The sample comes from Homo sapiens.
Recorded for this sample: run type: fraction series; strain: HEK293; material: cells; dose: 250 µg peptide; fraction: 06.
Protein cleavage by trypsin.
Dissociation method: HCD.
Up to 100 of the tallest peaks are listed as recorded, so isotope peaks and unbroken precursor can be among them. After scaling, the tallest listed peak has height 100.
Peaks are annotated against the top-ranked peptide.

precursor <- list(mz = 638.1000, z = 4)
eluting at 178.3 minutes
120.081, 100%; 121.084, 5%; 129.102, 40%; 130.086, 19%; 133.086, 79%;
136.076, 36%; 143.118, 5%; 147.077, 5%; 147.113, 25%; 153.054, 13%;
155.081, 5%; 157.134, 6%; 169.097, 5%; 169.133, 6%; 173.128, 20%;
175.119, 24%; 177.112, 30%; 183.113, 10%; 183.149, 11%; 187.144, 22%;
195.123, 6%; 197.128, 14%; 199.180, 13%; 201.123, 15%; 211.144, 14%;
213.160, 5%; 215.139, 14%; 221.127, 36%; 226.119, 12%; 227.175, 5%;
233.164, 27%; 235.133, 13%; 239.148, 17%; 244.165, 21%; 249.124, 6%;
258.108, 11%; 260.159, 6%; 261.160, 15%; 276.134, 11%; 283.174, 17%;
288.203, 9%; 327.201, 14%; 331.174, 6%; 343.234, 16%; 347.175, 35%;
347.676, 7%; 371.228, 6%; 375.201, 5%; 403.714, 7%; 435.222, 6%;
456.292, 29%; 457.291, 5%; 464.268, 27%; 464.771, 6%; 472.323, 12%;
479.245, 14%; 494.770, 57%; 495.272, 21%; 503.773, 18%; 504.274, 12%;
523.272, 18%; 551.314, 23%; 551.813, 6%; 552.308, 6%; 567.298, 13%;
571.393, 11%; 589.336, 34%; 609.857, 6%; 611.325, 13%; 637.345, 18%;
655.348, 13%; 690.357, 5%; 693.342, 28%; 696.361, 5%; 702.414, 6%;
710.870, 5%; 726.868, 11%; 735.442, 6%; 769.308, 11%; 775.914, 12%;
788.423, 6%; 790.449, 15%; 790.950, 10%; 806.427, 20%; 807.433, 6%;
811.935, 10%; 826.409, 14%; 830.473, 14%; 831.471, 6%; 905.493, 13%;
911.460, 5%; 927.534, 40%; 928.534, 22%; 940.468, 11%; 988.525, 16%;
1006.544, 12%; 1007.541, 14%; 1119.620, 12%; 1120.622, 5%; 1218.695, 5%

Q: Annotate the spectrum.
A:
  120.081 immonium F
  121.084 immonium F iso1
  129.102 y1-H2O
  130.086 y1-NH3
  147.113 y1
  195.123 b3-H2O++
  226.119 int(PGA)
  244.165 y2
  327.201 y3-H2O
  347.175 b6++
  347.676 b6++ iso1
  375.201 int(VFQ)
  403.714 b7++
  464.268 b4
  494.770 b9-H2O++
  495.272 b9-H2O++ iso1
  503.773 b9++
  504.274 b9++ iso1
  551.314 b10-H2O++
  551.813 b10-H2O++ iso1
  589.336 y5
  609.857 b11++
  693.342 b6
  702.414 y6
  788.423 b7-H2O
  806.427 b7
  807.433 b7 iso1
  811.935 b14++
  830.473 y8
  831.471 y8 iso1
  905.493 b8
  927.534 y9
  928.534 y9 iso1
  988.525 b9-H2O
  1006.544 b9
  1007.541 b9 iso1
  1119.620 b10
  1120.622 b10 iso1
  1218.695 b11

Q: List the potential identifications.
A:
#1 RHIGNDIVTIVFQEPGALPFTPK (prob. 0.99)

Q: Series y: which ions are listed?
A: y1, y2, y5, y6, y8 and y9.

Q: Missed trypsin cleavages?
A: 1 missed: after R1.

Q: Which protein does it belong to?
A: Signal-induced proliferation-associated 1-like protein 2 (SIPA1L2, Q9P2F8), residues 700 to 722.

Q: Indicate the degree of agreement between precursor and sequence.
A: The calculated m/z equals 638.1023; accordingly, the error equals -3.6 ppm.